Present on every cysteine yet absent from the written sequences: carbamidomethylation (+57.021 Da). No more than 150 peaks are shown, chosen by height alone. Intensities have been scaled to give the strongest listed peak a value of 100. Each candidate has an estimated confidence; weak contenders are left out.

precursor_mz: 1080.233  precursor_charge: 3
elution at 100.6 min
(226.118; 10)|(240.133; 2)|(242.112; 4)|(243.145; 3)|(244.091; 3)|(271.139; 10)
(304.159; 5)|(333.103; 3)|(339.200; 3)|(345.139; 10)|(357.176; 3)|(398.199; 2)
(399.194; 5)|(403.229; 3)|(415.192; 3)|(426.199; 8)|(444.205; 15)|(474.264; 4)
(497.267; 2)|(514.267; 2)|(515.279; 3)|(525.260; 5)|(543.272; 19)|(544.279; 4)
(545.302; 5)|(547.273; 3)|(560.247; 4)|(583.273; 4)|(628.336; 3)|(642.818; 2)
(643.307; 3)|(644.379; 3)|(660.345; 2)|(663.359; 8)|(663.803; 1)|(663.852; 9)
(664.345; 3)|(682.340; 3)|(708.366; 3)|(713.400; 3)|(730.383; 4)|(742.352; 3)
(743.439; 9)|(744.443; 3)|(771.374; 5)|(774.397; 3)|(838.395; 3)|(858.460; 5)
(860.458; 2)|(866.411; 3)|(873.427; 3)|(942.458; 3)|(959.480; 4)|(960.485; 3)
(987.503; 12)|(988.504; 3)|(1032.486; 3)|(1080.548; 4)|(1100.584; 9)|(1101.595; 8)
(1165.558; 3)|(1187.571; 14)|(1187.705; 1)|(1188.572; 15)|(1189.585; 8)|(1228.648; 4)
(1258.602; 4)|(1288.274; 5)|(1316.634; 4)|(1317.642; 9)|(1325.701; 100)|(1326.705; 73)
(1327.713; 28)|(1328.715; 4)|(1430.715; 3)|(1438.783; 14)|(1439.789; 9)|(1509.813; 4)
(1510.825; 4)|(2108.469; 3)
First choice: VTGADVPMPYATVLENAALPQLEDVVAAVER [99%]
PTMs: none
Calculated monoisotopic mass: 3237.6591 Da
Backbone bonds with an ion: 16 of 30
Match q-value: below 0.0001
Protein's organism: Phaeodactylum tricornutum
Neutral mass: 3237.677 Da
Matched peaks: 226.12 [internal PQ], 240.13 [b3-H2O], 244.09 [internal EN], 304.16 [y2], 339.20 [internal LPQ], 345.14 [internal TGAD], 357.18 [internal LEN], 403.23 [y3], 426.20 [b5-H2O], 444.21 [b5], 474.26 [y4], 515.28 [a6], 525.26 [b6-H2O], 543.27 [b6], 544.28 [b6 M+1], 545.30 [y5], 560.25 [internal PMPYA], 583.27 [internal PQLED], 644.38 [y6], 663.36 [y12²⁺], 682.34 [internal PQLEDV], 743.44 [y7], 744.44 [y7 M+1], 771.37 [b8], 858.46 [y8], 987.50 [y9], 988.50 [y9 M+1], 1100.58 [y10], 1101.60 [y10 M+1], 1228.65 [y11], 1325.70 [y12], 1326.71 [y12 M+1], 1327.71 [y12 M+2], 1328.72 [y12 M+3], 1438.78 [y13], 1439.79 [y13 M+1], 1509.81 [y14], 1510.83 [y14 M+1]

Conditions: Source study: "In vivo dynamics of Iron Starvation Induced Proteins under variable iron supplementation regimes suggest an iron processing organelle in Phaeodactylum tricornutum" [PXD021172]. Taxon: Phaeodactylum tricornutum. Sample conditions: material: cells. Protein digestion was performed with trypsin. MS instrument: Q Exactive Plus.